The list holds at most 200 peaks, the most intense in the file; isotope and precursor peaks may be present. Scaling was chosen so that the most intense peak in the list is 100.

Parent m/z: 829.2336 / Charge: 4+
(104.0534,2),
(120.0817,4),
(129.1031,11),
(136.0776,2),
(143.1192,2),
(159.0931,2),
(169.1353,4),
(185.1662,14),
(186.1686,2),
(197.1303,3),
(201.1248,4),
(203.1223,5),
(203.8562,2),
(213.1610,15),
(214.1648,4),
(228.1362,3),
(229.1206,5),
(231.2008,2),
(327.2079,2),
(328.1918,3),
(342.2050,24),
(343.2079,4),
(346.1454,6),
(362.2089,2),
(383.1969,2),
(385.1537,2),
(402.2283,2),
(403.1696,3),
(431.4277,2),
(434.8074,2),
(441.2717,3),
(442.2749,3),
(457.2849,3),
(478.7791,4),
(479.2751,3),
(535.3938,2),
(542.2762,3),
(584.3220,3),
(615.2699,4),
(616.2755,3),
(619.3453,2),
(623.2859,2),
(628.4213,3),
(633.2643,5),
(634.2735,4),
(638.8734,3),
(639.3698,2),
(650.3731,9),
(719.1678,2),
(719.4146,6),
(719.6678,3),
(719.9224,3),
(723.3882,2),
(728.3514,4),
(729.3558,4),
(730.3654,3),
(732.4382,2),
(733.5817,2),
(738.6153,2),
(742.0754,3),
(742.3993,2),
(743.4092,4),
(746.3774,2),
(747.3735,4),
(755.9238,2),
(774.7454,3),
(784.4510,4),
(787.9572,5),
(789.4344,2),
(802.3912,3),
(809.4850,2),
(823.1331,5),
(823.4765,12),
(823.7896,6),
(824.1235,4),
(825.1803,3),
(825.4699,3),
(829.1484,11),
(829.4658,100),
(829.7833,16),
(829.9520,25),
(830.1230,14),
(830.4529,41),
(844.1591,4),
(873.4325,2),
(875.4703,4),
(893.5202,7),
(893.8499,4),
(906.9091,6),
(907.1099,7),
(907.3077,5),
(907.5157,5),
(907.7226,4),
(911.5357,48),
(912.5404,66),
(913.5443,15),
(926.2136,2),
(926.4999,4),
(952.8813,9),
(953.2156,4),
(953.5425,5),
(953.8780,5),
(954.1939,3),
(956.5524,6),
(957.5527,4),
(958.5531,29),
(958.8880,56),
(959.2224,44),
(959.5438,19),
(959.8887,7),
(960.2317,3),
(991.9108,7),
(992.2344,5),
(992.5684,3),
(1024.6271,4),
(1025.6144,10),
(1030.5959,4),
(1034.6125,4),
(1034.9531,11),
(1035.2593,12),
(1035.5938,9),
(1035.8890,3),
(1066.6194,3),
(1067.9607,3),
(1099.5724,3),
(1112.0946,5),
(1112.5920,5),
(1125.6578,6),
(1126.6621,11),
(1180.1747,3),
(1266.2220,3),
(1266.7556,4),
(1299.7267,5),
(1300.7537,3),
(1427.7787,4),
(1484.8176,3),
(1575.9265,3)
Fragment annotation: 362.21 (y3), 732.44 (y6), 789.43 (y7), 1299.73 (y12), 650.37 (y12 2+), 1427.78 (y13), 1484.82 (y14), 926.21 (y27 3+), 958.55 (y28 3+), 213.16 (b2), 342.21 (b3), 441.27 (b4), 823.48 (b16 2+), 129.10 (y1-H2O), 956.55 (y9-H2O), 478.78 (y9-H2O 2+), 185.17 (a2), 383.20 (internal-PVGE), 186.17 (a2 M+1), 214.16 (b2 M+1), 343.21 (b3 M+1), 957.55 (y9-H2O M+1), 958.89 (y28 3+ M+1), 959.22 (y28 3+ M+2)
Hits:
#1 IVEVPVGEALIGRVVNALGQPIDGKGEIKTNK (highly likely)
Mods: none; Formula: C147H253N41O45; Monoisotopic mass: 3312.8769 Da; Precursor mass error: +8.6 ppm; Source protein: ATP synthase subunit alpha (atpA, A0A8S0W1Q7); Position in protein: 99-130; Observed mass: 3312.905 Da; Residues whose order the peaks leave open: I1-V2, V6-N16, A17-L18, P21-K25, E27-K29, T30-K32

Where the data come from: The sample derives from Acididesulfobacillus acetoxydans. Sample details: strain: DSM 29876; material: cells; medium: anoxic basal medium with glycerol and yeast extract; time: mid-exponential phase; treatment: sulfate as electron acceptor (20 mM sulfate). Enzyme: trypsin. The instrument was Orbitrap Exploris 480, and the fragmentation method was HCD.